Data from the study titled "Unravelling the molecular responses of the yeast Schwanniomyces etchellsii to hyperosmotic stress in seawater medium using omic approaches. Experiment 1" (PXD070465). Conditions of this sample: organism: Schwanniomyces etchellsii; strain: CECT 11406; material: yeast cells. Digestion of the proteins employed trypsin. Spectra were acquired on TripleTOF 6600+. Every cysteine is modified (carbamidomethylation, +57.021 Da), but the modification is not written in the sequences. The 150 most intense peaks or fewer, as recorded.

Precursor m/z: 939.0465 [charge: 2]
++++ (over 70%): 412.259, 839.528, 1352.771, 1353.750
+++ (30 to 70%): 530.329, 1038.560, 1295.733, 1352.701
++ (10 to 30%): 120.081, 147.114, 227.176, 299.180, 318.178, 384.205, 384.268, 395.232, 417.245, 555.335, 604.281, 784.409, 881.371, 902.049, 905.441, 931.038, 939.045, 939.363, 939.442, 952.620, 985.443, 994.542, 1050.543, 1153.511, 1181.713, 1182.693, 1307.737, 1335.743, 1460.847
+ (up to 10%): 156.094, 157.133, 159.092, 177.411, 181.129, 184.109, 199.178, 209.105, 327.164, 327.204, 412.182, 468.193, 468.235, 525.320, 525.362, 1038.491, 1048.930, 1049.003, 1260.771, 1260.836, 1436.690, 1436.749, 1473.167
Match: ILNAIGNDNIPLVLVGNK - high, 99%
Chemical formula: C84H145N23O25
Precursor error: +0.1 ppm
Cleavages seen: 10 of 17
Neutral mass: 1876.078 Da
Fragment annotation: y1 (147.114); a2 (199.178); b2 (227.176); y3 (318.178); b4-NH3 (395.232); b4 (412.259); y4 (417.245); y10-NH3 2+ (525.320); y5 (530.329); y8 (839.528); prec 2+ (939.045); y9 (952.620); b10 (1038.560); y12 (1295.733); y13-NH3 (1335.743); y13 (1352.771); b14 (1460.847)